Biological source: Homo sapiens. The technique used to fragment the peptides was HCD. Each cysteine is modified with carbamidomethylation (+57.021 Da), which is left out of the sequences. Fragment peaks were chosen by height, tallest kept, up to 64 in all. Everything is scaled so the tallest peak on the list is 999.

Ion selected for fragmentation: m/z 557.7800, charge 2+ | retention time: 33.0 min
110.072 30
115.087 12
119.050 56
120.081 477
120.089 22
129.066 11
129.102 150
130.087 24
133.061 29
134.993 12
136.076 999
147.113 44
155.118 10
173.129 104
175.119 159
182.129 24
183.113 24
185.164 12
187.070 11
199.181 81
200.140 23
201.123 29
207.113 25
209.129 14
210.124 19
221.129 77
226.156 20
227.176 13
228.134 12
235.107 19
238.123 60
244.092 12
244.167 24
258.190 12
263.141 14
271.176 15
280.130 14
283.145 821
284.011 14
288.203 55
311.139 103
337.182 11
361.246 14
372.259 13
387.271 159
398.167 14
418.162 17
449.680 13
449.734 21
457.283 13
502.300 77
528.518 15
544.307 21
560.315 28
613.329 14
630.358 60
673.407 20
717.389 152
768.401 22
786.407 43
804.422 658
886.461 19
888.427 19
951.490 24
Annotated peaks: y1 at 175.119, y2 at 288.203, y3 at 387.271, y4 at 502.300, y5 at 630.358, y6 at 717.389, y7 at 804.422, y8 at 951.490, b2 at 311.139, b3 at 398.167, y2-NH3 at 271.176, y5-NH3 at 613.329, y7-H2O at 786.407, a2 at 283.145, int FS-CO at 207.113, int FS at 235.107, int QD at 244.092, immonium F at 120.081, immonium Y at 136.076
Candidate peptides:
1) YFSSQDVLR (0.99)
Modifications: none; Mass error: -0.0 ppm; Intensity explained: 76%; Protein: Zinc finger and BTB domain-containing protein 18 (ZBTB18, Q99592); Residues: 258-266; Species: Homo sapiens; Precursor neutral mass: 1113.545 Da